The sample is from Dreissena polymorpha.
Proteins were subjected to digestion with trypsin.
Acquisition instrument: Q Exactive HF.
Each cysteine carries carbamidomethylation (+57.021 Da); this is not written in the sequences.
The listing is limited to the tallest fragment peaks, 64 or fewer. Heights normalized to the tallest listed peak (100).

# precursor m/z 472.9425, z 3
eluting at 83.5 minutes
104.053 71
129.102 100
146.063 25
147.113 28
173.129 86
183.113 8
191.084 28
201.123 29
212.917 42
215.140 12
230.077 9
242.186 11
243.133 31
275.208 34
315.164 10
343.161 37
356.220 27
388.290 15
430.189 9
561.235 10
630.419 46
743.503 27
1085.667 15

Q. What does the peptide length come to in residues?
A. 12 amino acid residues.

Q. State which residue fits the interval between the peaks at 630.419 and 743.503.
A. Between the peaks lies a gap of 113.084, matching leucine or isoleucine (L/I), for which the residue mass is 113.084.

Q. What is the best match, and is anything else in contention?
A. MSLNDLIELLKK
Posterior probability: 99%

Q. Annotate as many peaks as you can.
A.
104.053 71 Imm-M
129.102 100 y1-H2O
146.063 25 none
147.113 28 y1
173.129 86 none
183.113 8 none
191.084 28 a2
201.123 29 none
212.917 42 none
215.140 12 none
230.077 9 none
242.186 11 none
243.133 31 none
275.208 34 y2
315.164 10 internal-SLN
343.161 37 internal-LND
356.220 27 internal-LIE
388.290 15 y3
430.189 9 none
561.235 10 b5
630.419 46 y5
743.503 27 y6
1085.667 15 none

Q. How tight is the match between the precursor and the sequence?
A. The error is -0.1 ppm, given a calculated m/z of 472.9425.

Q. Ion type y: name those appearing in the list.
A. y1, y2, y3, y5 and y6.

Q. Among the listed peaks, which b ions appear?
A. b5.

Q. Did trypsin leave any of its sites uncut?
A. The chain stayed uncut after K11, which makes 1.